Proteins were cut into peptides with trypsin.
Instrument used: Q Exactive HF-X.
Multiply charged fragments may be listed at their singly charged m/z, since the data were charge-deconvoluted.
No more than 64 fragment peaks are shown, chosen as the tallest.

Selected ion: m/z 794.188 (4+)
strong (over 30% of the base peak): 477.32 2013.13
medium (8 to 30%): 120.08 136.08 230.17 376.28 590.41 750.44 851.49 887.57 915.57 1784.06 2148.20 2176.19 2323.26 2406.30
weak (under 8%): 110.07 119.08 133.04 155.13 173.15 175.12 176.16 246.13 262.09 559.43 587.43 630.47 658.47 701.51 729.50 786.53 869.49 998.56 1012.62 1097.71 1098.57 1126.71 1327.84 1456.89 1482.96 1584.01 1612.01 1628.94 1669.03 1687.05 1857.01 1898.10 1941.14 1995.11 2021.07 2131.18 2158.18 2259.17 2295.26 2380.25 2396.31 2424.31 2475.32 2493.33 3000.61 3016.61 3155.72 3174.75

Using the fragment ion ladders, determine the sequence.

The uncharged mass of the precursor at m/z 794.188 (4+) is 3172.723 Da.

The y ladder begins at 19.018 (water plus a proton) and is read from the C-terminus:
y1 376.28: +357.26 = K(+229.16)
y2 477.32: +101.04 = T
y3 590.41: +113.09 = L/I
y4 750.44: +160.03 = C(+57.02)
y5 851.49: +101.05 = T
y6 998.56: +147.07 = F
y? 2259.17: +1260.61 = a stretch that the mass alone does not identify
Last y ion to whole peptide (MH+): 914.56 = a stretch that the mass alone does not identify

b ladder, read from the N-terminal end, beginning with a proton (1.007):
b1 587.43: +586.42 = K(+229.16) with the terminal +229.16
b2 658.47: +71.04 = A
b3 729.50: +71.03 = A
b4 786.53: +57.03 = G
b5 915.57: +129.04 = E
b6 1012.62: +97.05 = P
b8 1482.96: +470.34 = a gap that fits K(+229.16) + L/I (order open)
b9 1612.01: +129.05 = E
b10 1669.03: +57.02 = G
b11 1784.06: +115.03 = D
b12 1898.10: +114.04 = N
b13 2013.13: +115.03 = D
b14 2176.19: +163.06 = Y
b15 2323.26: +147.07 = F
b16 2424.31: +101.05 = T

These steps get as far as [+229.1629]-K[+229.1629]AAGEP[470.34 Da]EGDNDYFTC[+57.0215]LTK[+229.1629], leaving the gaps open. Leu and Ile weigh the same, so both are written L.

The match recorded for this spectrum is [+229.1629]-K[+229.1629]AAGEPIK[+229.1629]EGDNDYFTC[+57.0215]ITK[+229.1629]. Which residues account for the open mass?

- IK[+229.1629]: calculated 470.342, observed 470.34
Total: 3172.725 Da calculated, 3172.723 Da from the precursor.

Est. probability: 0.99
Matched peaks: b13+ = 2013.13, y2+ = 477.32, b14+ = 2176.19, cleaved tag = 230.17, b5+ = 915.57, b11+ = 1784.06, y1+ = 376.28, y3+ = 590.41, imm. F = 120.08, y4+ = 750.44, y5+ = 851.49, a14+ = 2148.20, b15+ = 2323.26, a5+ = 887.57, b16-H2O+ = 2406.30, imm. Y = 136.08, a15+ = 2295.26, y6+ = 998.56, b12+ = 1898.10, b9+ = 1612.01, b8+ = 1482.96, b3+ = 729.50, imm. C(cam) = 133.04, b6+ = 1012.62, b1+ = 587.43, TC[+57.0215] internal = 262.09, b13-H2O+ = 1995.11, b2+ = 658.47, b4+ = 786.53, b16+ = 2424.31, a3+ = 701.51, a1+ = 559.43, a2+ = 630.47, b10+ = 1669.03, a9+ = 1584.01, b14-H2O+ = 2158.18, y15+ = 2259.17, PIK[+229.1629]EGD internal = 869.49, a16+ = 2396.31